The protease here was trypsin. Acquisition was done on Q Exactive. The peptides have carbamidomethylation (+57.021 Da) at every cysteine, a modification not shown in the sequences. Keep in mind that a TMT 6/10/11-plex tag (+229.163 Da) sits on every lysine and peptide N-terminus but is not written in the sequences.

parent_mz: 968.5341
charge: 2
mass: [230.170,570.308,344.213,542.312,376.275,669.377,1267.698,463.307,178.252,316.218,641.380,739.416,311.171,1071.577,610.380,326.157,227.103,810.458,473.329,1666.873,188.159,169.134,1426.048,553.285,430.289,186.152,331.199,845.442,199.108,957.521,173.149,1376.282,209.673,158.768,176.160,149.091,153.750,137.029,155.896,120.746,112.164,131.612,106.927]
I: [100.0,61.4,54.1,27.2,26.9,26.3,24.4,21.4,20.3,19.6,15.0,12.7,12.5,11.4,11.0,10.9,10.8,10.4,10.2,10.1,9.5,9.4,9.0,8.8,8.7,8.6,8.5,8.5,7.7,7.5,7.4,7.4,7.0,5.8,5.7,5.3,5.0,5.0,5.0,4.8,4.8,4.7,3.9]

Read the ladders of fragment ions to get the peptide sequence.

At charge 2+, a precursor m/z of 968.5341 gives a neutral mass of 1935.054 Da.

The y series goes from the C-terminus, and its starting value is water plus a proton (19.018):
y1 376.275: +357.257 = K(+229.16)
y2 463.307: +87.032 = S
y3 610.380: +147.073 = F
y4 739.416: +129.036 = E
y5 810.458: +71.042 = A
y6 957.521: +147.063 = F
y7 1071.577: +114.056 = N
y9 1267.698: +196.121 = a gap, perhaps P + V
Gap from the last y ion to MH+: 668.36 = an open gap

Series: b; read from: N-terminus; start: a proton (1.007):
b1 344.213: +343.206 = N with the terminal +229.16
b3 570.308: +226.095 = a gap, perhaps E + P
b4 669.377: +99.069 = V

What the steps support is N{226.095}V{196.121}NFAEFSK; they leave the rest open.

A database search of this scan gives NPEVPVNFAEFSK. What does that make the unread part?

Gap 226.095 -> PE (226.095)
Gap 196.121 -> PV (196.121)
Total: 1935.051 Da calculated, 1935.054 Da from the precursor.

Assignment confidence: 0.99
Peak assignments:
m/z 376.275: y1
m/z 463.307: y2
m/z 610.380: y3
m/z 739.416: y4
m/z 810.458: y5
m/z 957.521: y6
m/z 1071.577: y7
m/z 1267.698: y9
m/z 344.213: b1
m/z 570.308: b3
m/z 669.377: b4
m/z 553.285: b3-NH3
m/z 316.218: a1
m/z 542.312: a3
m/z 641.380: a4
m/z 199.108: internal-PE-CO
m/z 227.103: internal-PE
m/z 311.171: internal-PVN
m/z 230.170: whole tag